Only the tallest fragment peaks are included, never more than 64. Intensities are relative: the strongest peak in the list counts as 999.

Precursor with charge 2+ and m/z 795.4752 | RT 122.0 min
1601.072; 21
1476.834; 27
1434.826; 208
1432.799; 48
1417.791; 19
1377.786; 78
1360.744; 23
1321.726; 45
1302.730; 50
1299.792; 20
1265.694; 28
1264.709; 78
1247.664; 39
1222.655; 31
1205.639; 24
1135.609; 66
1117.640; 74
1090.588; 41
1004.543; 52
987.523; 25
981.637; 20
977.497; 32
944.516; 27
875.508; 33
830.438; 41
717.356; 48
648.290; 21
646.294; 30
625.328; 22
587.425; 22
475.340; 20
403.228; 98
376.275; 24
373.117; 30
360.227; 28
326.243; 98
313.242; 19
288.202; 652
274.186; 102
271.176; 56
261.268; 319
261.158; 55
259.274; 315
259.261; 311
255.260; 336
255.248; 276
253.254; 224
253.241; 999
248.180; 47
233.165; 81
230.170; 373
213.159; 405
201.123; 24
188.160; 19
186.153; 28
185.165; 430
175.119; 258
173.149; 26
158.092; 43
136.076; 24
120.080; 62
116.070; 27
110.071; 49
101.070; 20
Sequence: IVLFIEK[+229.1629]DDIR (confidence 0.99)
Modified residues: a TMT 6/10/11-plex tag on K7
Molecular formula: C71[13C]4H125N16[15N]O20
Theoretical neutral mass: 1588.9391 Da
Precursor error: -2.1 ppm
Share of listed intensity explained: 42%
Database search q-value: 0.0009
Precursor neutral mass: 1588.936 Da
Order not fixed by the main ion series: I1-V2, K7-D8
Peak identities: 120.080 -> immonium F; 158.092 -> y1-NH3; 175.119 -> y1; 185.165 -> a2; 213.159 -> b2; 230.170 -> whole tag; 271.176 -> y2-NH3; 288.202 -> y2; 326.243 -> b3; 360.227 -> int. VLF; 403.228 -> y3; 717.356 -> int. EK[+229.1629]DD; 875.508 -> y5; 987.523 -> y6-NH3; 1004.543 -> y6; 1117.640 -> y7; 1247.664 -> y8-NH3; 1264.709 -> y8; 1302.730 -> b9; 1360.744 -> y9-NH3; 1377.786 -> y9

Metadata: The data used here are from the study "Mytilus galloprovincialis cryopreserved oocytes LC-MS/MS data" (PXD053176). Source species: Mytilus galloprovincialis. The proteins were cleaved with trypsin. The mass spectrometer used for acquisition was LTQ Orbitrap Elite.